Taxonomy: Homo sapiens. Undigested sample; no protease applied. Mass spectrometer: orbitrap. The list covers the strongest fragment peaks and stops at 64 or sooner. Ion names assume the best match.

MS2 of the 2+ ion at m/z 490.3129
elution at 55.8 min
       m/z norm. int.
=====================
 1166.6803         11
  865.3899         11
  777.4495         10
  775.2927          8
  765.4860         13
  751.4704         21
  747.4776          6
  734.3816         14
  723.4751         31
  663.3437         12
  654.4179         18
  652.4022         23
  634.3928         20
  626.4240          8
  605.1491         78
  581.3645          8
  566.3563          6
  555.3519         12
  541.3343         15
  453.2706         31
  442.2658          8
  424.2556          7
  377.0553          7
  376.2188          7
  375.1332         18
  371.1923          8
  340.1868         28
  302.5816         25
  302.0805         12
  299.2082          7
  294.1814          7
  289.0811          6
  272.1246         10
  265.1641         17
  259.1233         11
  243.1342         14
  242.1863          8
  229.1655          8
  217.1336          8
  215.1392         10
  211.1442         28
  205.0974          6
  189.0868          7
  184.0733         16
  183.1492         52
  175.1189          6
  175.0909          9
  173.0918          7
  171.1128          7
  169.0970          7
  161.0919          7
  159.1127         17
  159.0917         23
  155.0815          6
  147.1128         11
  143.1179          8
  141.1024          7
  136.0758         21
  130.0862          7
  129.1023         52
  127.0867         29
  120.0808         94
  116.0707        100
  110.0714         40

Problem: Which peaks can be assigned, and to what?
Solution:
116.0707 → y1
183.1492 → a2
453.2706 → b4
340.1868 → PIE internal
211.1442 → b2
652.4022 → PIEIKA internal
751.4704 → y7-H2O
765.4860 → b7
215.1392 → y2
442.2658 → EIKA internal
581.3645 → PIEIK internal
299.2082 → KAV internal
747.4776 → b7-H2O
566.3563 → b5

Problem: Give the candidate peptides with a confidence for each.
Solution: LPIEIKAVP
Confidence: 90%
Other possibilities: ITPLQVVLP (5%)

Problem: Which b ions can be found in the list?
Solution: b2, b4, b5 and b7.